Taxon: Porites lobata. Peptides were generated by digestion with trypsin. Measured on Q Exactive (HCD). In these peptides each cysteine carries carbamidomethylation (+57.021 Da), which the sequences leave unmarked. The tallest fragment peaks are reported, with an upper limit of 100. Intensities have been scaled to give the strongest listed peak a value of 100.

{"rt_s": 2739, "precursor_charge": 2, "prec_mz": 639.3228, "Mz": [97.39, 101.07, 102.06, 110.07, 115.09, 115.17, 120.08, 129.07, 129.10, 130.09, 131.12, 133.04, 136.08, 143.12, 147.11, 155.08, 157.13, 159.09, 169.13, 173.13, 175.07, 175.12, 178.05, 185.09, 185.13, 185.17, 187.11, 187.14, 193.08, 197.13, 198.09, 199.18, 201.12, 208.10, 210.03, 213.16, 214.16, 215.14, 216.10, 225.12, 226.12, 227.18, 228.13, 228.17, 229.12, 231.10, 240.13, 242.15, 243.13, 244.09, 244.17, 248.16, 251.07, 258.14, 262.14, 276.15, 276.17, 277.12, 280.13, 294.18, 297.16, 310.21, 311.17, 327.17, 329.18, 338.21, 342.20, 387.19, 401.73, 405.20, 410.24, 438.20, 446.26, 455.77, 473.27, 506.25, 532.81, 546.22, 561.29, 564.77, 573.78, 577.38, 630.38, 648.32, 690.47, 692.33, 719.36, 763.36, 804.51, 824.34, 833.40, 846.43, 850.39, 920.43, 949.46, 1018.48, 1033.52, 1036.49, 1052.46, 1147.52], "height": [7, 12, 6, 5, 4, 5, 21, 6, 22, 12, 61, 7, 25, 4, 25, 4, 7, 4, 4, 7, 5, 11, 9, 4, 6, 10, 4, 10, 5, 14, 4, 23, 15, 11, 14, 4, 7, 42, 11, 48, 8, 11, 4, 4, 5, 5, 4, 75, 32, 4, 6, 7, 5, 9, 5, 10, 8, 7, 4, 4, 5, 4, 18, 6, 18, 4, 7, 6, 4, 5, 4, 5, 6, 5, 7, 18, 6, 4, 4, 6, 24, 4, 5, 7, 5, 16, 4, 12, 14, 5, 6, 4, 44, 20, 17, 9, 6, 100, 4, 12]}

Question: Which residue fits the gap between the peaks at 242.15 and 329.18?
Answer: That is a gap of 87.03, so it matches serine (S) (residue mass 87.03).

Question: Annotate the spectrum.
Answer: 147.11 y1 +K; 276.15 y2 +E; 405.20 y3 +E; 506.25 y4 +T; 692.33 y5 +W; 763.36 y6 +A; 850.39 y7 +S; 949.46 y8 +V; 1036.49 y9 +S; 242.15 b2 +IQ; 329.18 b3 +S; 129.10 y1-H2O; 130.09 y1-NH3; 258.14 y2-H2O; 387.19 y3-H2O; 1018.48 y9-H2O; 1147.52 y10-NH3; 573.78 y10-H2O^2; 225.12 b2-NH3; 311.17 b3-H2O; 410.24 b4-H2O; 214.16 a2; 187.11 int SV; 198.09 int QS-H2O; 216.10 int QS; 231.10 int TE; 546.22 int WTEE; 101.07 Q immonium; 102.06 E immonium; 159.09 W immonium

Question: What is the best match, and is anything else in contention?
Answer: {"IQSVSAWTEEK": "high, 99%"}

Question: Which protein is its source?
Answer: Peptidase M20 dimerisation domain-containing protein (PLOB_00001864, A0ABN8Q3K1), residues 13 to 23.